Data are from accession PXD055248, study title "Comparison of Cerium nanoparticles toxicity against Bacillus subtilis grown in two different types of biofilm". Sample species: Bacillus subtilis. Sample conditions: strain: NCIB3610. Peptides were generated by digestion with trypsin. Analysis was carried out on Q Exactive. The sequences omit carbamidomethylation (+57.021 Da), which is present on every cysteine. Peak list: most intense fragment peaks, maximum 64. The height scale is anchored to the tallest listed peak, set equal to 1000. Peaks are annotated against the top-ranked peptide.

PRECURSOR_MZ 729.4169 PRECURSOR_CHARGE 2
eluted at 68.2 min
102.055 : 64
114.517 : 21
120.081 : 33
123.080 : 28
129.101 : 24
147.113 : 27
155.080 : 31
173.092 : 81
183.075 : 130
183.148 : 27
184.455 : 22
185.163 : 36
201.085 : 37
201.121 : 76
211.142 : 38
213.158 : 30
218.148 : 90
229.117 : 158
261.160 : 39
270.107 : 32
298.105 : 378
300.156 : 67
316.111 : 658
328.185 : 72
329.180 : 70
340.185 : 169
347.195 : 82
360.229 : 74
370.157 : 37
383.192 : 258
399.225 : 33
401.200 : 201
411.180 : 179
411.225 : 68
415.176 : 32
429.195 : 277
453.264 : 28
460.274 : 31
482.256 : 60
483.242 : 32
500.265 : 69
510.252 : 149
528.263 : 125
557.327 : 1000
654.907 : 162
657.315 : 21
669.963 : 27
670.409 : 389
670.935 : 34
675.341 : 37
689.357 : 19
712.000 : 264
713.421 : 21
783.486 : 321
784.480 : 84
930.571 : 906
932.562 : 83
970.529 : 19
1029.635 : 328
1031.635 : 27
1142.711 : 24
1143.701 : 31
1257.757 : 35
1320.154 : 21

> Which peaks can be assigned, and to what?
147.11 (y1 +K) | 218.15 (y2 +A) | 347.20 (y3 +E) | 460.27 (y4 +L) | 557.33 (y5 +P) | 670.41 (y6 +L) | 783.49 (y7 +L) | 930.57 (y8 +F) | 1029.64 (y9 +V) | 1142.71 (y10 +L) | 1257.76 (y11 +D) | 201.09 (b2 +EA) | 316.11 (b3 +D) | 429.20 (b4 +L) | 528.26 (b5 +V) | 675.34 (b6 +F) | 129.10 (y1-H2O) | 201.12 (y2-NH3) | 329.18 (y3-H2O) | 183.08 (b2-H2O) | 298.11 (b3-H2O) | 411.18 (b4-H2O) | 510.25 (b5-H2O) | 657.32 (b6-H2O) | 102.06 (a1) | 173.09 (a2) | 401.20 (a4) | 500.27 (a5) | 183.15 (internal LP-CO) | 185.16 (internal LV-CO) | 211.14 (internal LP) | 213.16 (internal LV) | 229.12 (internal DL) | 261.16 (internal FL) | 300.16 (internal ADL) | 328.19 (internal DLV) | 340.19 (internal PLE) | 360.23 (internal LVF) | 411.23 (internal PLEA) | 120.08 (Imm-F)

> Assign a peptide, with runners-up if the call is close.
EADLVFLLPLEAK, secure

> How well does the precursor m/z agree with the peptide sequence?
Expected m/z 729.4161; deviation +1.0 ppm.

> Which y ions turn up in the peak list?
y1, y2, y3, y4, y5, y6, y7, y8, y9, y10 and y11.

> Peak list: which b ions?
b2, b3, b4, b5 and b6.

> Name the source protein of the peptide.
Protein EcsB (ecsB, P55340), residues 82 to 94.